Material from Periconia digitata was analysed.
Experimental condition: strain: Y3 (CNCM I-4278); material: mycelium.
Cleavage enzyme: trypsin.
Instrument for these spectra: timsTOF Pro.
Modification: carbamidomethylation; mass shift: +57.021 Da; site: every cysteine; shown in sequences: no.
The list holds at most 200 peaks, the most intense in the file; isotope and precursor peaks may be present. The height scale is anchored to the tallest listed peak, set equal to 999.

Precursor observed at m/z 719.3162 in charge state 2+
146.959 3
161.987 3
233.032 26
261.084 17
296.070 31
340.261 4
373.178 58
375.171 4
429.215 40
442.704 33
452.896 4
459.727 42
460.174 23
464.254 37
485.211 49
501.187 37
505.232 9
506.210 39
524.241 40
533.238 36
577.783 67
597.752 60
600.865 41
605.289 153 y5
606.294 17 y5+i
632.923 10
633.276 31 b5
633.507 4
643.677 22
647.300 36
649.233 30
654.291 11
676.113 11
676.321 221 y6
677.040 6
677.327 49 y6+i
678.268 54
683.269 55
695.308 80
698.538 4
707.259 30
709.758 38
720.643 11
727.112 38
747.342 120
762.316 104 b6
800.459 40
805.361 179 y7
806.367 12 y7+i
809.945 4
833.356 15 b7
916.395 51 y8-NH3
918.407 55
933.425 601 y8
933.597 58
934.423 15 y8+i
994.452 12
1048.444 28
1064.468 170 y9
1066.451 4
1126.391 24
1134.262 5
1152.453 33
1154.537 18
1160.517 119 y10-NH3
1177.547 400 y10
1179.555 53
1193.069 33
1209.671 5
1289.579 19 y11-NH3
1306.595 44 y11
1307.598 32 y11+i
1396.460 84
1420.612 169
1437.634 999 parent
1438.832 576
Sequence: MELMQEADESVR (prob. 0.99)
Modifications: none
Share of listed intensity explained: 57%
Cleavages seen: 7 of 11
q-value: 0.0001
Neutral mass: 1436.618 Da